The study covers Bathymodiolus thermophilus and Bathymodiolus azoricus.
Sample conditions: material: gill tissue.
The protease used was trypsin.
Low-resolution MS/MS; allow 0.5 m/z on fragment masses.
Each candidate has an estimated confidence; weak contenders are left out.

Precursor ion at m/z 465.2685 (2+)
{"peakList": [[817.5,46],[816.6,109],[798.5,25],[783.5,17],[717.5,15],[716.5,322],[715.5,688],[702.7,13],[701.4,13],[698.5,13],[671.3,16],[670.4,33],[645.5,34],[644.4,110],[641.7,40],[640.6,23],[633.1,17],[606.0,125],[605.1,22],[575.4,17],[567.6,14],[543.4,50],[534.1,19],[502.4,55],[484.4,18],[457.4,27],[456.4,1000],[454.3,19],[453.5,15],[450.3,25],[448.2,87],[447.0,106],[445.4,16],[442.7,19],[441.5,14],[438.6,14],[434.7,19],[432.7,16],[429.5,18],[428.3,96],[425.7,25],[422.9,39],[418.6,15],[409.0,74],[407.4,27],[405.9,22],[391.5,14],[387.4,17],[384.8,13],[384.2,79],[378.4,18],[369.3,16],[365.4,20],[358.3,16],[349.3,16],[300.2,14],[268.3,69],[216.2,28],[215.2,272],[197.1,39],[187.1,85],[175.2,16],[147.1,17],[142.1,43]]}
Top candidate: ITATDPIAK
Confidence in the match: 99%
Modifications: none; Chemical formula: C41H72N10O14; Calculated monoisotopic mass: 928.5229 Da; Intensity explained: 71%; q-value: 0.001; Measured neutral mass: 928.522 Da; Stretches of unproven order: P6-K9
Fragment ions: 456.4 precursor-H2O^2 | 715.5 y_7 | 716.5 y_7 iso1 | 215.2 b_2 | 644.4 y_6 | 816.6 y_8 | 428.3 y_4 | 187.1 a_2 | 409.0 y_8^2 | 268.3 b_3-H2O | 502.4 b_5 | 543.4 y_5 | 817.5 y_8 iso1 | 197.1 b_2-H2O | 645.5 y_6 iso1 | 798.5 y_8-H2O | 429.5 y_4 iso1